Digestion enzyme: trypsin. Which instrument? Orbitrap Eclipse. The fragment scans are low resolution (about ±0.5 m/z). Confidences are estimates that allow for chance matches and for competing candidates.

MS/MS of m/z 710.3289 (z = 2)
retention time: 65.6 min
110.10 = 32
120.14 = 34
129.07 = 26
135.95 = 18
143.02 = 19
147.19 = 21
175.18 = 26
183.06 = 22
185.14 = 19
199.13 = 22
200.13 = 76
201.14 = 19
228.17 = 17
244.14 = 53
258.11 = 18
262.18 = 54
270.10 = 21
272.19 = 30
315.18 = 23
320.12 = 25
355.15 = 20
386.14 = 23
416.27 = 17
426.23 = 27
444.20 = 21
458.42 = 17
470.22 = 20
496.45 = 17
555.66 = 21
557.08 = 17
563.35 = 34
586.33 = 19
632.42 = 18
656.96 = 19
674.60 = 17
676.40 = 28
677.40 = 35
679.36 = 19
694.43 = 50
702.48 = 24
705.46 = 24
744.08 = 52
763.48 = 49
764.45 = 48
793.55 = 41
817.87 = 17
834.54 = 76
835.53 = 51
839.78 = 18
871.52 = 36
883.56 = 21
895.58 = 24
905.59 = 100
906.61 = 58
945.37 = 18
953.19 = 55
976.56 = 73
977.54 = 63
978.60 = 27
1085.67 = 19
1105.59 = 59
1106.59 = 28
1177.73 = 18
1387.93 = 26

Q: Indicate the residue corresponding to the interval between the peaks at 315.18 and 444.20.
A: The match is glutamate (E): gap 129.02, residue mass 129.04.

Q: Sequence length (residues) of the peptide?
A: Number of residues: 14.

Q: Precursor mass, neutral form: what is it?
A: Computed: 1418.643 Da. Method: (m/z − 1.00728) × 2.

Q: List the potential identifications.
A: GDAAEAAASLWDSR
ID confidence: 99%

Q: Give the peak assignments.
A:
175.18 y1
244.14 b3
262.18 y2
315.18 b4
416.27 a5
426.23 b5-H2O
444.20 b5
563.35 y4
586.33 b7
676.40 y5
763.48 y6
834.54 y7
835.53 y7 iso1
905.59 y8
906.61 y8 iso1
976.56 y9
1105.59 y10
1106.59 y10 iso1

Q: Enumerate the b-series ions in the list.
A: b3, b4, b5 and b7.